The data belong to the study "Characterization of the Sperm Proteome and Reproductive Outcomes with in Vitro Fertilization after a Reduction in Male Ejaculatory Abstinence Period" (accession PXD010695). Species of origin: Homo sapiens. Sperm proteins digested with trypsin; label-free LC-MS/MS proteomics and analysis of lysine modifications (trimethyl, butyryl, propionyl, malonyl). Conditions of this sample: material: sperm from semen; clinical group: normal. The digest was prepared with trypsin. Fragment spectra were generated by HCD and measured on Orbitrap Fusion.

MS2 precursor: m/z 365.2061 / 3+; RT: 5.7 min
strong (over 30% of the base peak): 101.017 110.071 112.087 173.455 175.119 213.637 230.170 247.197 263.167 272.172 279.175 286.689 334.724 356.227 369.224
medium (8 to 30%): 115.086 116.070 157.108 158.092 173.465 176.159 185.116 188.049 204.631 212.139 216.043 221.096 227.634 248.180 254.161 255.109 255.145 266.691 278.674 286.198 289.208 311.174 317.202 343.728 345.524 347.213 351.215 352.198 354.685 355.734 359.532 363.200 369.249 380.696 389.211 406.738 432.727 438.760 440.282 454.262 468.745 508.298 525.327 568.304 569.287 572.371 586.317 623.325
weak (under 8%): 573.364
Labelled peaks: 175.119 y1; 272.172 y2; 369.224 y3; 185.116 y3^2; 525.327 y4; 263.167 y4^2; 389.211 y6^2; 317.202 b1; 454.262 b2; 227.634 b2^2; 569.287 b3; 363.200 b4^2; 157.108 y1-H2O; 158.092 y1-NH3; 254.161 y2-H2O; 255.145 y2-NH3; 351.215 y3-H2O; 352.198 y3-NH3; 508.298 y4-NH3; 623.325 y5-NH3; 380.696 y6-NH3^2; 354.685 b4-NH3^2; 289.208 a1; 359.532 parent-NH3^3; 110.071 imm. H; 112.087 imm. R-NH3; 230.170 tag ion
Candidates, best first:
1. (+229.16)-SHDRPPR, probability 99%
Theoretical neutral mass: 1092.5991 Da
Precursor mass error: -2.4 ppm
Matched intensity: 46%
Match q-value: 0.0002
Species: Homo sapiens
Stretches of unproven order: none